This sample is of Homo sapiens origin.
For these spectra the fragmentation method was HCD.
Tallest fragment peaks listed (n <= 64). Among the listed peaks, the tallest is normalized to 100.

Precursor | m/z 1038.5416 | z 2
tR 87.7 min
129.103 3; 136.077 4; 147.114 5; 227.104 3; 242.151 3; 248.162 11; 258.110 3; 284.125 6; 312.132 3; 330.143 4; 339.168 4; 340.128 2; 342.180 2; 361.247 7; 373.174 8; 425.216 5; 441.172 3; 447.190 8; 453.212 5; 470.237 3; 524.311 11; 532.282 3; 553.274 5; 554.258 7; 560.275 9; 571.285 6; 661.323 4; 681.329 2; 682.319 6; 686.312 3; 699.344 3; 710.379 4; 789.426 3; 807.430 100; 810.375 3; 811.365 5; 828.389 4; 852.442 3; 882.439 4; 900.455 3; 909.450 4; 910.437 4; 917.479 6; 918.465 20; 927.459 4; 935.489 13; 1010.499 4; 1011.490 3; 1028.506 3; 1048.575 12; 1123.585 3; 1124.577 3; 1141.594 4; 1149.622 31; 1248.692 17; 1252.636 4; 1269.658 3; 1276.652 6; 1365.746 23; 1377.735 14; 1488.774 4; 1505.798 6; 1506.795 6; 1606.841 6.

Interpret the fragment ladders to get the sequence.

Neutral mass 2075.069 Da (precursor m/z 1038.5416, 2+).

With water plus a proton (19.018) as the starting point, the y ladder from the C-terminus reads:
y1 147.114: +128.096 = K
y2 248.162: +101.048 = T
y3 361.247: +113.085 = L/I
y4 524.311: +163.064 = Y
y? 710.379: +186.068 = a gap, perhaps W, or A + D, or E + G
y? 807.430: +97.051 = P
y? 935.489: +128.059 = Q
y? 1048.575: +113.086 = L/I
y? 1149.622: +101.047 = T
y? 1248.692: +99.070 = V
y? 1377.735: +129.043 = E
y? 1505.798: +128.063 = Q
y? 1606.841: +101.043 = T
From the end of the y ladder to the whole peptide (MH+): 469.23 = an unresolved gap

b series, read from the N-terminus, beginning at a proton (1.007):
b? 242.151: +241.144 = a gap, perhaps L/I + Q
b? 470.237: +228.086 = a gap, perhaps M + P, or N + N
b? 571.285: +101.048 = T
b? 699.344: +128.059 = Q
b? 828.389: +129.045 = E
b? 927.459: +99.070 = V
b? 1028.506: +101.047 = T
b? 1141.594: +113.088 = L/I
b? 1269.658: +128.064 = Q

Putting the steps together: {241.144}{228.086}TQEVTLQP{186.068}YLTK. This is not a full sequence. Leu and Ile weigh the same, so both are written L.

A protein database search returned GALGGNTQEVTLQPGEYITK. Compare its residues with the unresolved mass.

The gap of 241.144 is GAL, calculated 241.143.
The gap of 228.086 is GGN, calculated 228.086.
The gap of 186.068 is GE, calculated 186.064.
The whole peptide comes to 2075.053 Da, against 2075.069 measured.

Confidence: almost certain, 99%
Fragment ions: y7 807.430; y10 1149.622; y8-NH3 918.465; y11 1248.692; y12 1377.735; y8 935.489; y9 1048.575; y4 524.311; y2 248.162; int PGEYI 560.275; int PGEY 447.190; y3 361.247; b7-NH3 554.258; y13+i 1506.795; y8-H2O 917.479; y14 1606.841; y13 1505.798; b8-NH3 682.319; int PGE 284.125; b7 571.285; b9-NH3 811.365; b6-NH3 453.212; y1 147.114; b7-H2O 553.274; b10-NH3 910.437; y6 710.379; int PGEYIT 661.323; b10 927.459; b10-H2O 909.450; int GGNT 330.143; b9 828.389; y13-NH3 1488.774; immonium Y 136.077; b11-H2O 1010.499; b12 1141.594; b13 1269.658; b8 699.344; b11 1028.506; b3 242.151; y7-H2O 789.426; b9-H2O 810.375; int QE 258.110; b6 470.237; y1-H2O 129.103; b11-NH3 1011.490; b12-H2O 1123.585; int LGGN 342.180; b8-H2O 681.329